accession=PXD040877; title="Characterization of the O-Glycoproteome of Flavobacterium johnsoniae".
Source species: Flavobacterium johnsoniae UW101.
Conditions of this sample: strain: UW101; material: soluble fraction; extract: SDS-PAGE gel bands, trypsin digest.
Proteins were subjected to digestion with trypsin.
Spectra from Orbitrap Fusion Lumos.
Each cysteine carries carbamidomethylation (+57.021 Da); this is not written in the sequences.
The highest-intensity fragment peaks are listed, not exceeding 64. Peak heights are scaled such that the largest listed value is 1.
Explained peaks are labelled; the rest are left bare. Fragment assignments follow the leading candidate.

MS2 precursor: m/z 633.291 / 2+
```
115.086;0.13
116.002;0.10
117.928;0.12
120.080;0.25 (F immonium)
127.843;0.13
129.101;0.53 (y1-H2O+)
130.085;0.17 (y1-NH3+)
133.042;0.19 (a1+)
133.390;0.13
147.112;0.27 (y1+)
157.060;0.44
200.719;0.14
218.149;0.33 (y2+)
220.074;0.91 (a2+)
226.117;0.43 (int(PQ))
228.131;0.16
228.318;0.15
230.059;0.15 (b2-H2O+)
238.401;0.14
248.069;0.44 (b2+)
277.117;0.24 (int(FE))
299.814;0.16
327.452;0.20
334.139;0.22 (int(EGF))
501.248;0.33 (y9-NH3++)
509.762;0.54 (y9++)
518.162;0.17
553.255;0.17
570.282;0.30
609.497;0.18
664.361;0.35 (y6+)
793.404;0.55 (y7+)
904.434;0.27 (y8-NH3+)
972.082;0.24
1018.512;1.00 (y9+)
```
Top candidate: CSPQEGFELAK [0.99]
Chemical formula: C54H84N14O19S
Calculated mass: 1264.5758 Da
Explained intensity: 70%
Cleavages seen: 5 of 10
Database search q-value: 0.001
Protein: Anthranilate phosphoribosyltransferase (trpD, A5FA70)
Location: 300-310
Organism: Flavobacterium johnsoniae
Order not fixed by the main ion series: C1-S2, P3-Q4, G6-L9